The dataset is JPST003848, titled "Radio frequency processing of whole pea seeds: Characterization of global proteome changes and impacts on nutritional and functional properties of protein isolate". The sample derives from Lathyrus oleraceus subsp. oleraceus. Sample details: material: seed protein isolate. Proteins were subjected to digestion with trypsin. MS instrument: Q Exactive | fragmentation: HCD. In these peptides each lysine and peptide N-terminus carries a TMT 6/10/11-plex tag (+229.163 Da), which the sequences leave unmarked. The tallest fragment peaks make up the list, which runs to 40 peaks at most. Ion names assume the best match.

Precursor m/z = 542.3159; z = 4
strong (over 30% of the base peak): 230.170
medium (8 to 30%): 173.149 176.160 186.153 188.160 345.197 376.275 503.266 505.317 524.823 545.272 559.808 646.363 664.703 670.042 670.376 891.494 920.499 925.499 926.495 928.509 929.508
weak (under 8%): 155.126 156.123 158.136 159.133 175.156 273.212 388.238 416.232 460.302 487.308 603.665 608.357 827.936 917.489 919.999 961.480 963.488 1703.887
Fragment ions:
  376.28 y1
  505.32 y2
  460.30 y4 2+
  524.82 y5 2+
  345.20 b1
  416.23 b2
  545.27 b3
  559.81 b6 2+
  487.31 y2-H2O
  388.24 a2
  230.17 tag ion
ID: DAEKTDEGKEK [99%]
Chemical formula: C82[13C]16H164N18[15N]4O31 | Precursor error: -0.3 ppm | Matched intensity: 46% | Backbone bonds with an ion: 7 of 10 | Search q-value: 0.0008 | Species: Pisum sativum | Observed mass: 2165.234 Da | Order not shown by the fragments: K4-D6, G8-K9